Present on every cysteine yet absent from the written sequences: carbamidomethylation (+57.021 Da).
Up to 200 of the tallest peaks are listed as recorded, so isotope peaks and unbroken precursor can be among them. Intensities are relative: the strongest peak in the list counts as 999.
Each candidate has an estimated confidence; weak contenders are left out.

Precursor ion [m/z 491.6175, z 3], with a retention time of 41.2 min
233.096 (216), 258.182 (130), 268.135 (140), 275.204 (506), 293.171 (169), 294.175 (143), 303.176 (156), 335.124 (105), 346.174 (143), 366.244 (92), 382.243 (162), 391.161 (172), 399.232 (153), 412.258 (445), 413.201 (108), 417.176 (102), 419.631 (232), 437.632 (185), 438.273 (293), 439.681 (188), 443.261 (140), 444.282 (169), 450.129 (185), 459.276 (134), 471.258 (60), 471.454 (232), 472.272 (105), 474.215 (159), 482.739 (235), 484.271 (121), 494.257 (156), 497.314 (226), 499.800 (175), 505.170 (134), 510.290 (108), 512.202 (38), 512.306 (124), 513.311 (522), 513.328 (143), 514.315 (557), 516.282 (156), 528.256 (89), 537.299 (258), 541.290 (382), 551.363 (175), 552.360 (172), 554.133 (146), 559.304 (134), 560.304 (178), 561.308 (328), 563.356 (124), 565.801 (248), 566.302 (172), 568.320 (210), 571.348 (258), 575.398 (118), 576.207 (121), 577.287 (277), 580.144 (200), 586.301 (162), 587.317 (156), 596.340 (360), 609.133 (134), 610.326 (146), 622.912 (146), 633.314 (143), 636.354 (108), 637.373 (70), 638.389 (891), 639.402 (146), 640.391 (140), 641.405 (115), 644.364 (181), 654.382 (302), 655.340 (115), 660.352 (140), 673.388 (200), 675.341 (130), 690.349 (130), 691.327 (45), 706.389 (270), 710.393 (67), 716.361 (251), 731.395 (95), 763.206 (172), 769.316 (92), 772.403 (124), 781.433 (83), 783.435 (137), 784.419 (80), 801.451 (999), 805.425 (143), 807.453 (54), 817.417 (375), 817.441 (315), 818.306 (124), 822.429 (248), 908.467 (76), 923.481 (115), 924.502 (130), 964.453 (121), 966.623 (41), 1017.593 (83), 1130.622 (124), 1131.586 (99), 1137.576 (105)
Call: KTIDTIYSIYKK (0.99)
Modifications: none
Chemical formula: C69H113N15O20
Theoretical neutral mass: 1471.8286 Da
Share of listed intensity explained: 25%
Measured neutral mass: 1471.831 Da
Peak identities: 258.18: y2-NH3, 275.20: y2, 438.27: y3, 541.29: b5-H2O, 551.36: y4, 559.30: b5, 565.80: y9^2, 566.30: y9^2+i, 638.39: y5, 654.38: b6-H2O, 783.44: y6-H2O, 784.42: y6-NH3, 801.45: y6, 817.44: b7-H2O, 1130.62: y9

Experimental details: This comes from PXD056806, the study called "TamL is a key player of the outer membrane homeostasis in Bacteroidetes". Sample species: Flavobacterium johnsoniae. Sample conditions: medium: CYE medium. For digestion, trypsin was used. Run on timsTOF Pro.